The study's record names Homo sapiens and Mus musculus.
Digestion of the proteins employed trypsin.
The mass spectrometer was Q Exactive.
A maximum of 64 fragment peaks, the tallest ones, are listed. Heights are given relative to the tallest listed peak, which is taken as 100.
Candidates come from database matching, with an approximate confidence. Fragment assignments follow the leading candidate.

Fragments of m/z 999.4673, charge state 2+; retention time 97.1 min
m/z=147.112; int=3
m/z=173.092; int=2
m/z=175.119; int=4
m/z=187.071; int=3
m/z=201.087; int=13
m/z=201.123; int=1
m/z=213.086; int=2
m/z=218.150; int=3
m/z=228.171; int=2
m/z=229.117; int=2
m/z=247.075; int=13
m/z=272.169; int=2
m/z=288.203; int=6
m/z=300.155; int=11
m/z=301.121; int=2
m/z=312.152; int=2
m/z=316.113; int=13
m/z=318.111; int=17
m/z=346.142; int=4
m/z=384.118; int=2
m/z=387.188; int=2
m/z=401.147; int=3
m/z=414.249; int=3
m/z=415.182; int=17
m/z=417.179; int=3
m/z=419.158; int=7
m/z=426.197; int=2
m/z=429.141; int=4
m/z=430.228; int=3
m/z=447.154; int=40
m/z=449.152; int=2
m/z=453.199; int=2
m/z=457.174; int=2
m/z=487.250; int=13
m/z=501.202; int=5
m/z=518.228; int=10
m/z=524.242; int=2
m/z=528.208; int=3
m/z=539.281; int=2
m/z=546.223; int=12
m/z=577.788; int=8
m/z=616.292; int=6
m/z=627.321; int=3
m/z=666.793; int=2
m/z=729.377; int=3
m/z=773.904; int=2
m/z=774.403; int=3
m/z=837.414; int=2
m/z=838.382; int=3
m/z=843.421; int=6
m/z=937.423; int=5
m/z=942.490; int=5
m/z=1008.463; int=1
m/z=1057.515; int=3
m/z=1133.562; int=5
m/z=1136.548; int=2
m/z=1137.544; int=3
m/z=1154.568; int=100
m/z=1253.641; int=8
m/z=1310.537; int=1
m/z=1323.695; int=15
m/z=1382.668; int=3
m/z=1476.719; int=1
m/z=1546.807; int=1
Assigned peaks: 147.112 y1, 173.092 int(AE-CO), 187.071 int(DA), 201.087 int(AE), 201.123 y2-NH3, 213.086 int(PD), 218.150 y2, 229.117 int(EV), 300.155 int(AEV), 312.152 int(VPD), 316.113 int(DAE), 415.182 int(DAEV), 426.197 int(PDVN), 430.228 y4, 487.250 y5, 528.208 b5-NH3, 539.281 int(PDVNI), 577.788 y11^2, 616.292 y6, 627.321 y12^2, 729.377 y7, 843.421 y8, 942.490 y9, 1057.515 y10, 1136.548 y11-H2O, 1154.568 y11, 1253.641 y12, 1382.668 b13
Suggested sequence: GPKM(ox)DAEVPDVNIEGPDAK (90%)
Modifications: oxidation on M4 | Bond coverage: 11 of 18 | Source protein: Neuroblast differentiation-associated protein AHNAK (AHNAK, Q09666) | Precursor neutral mass: 1996.920 Da | Peptide ends: one end was not made by the enzyme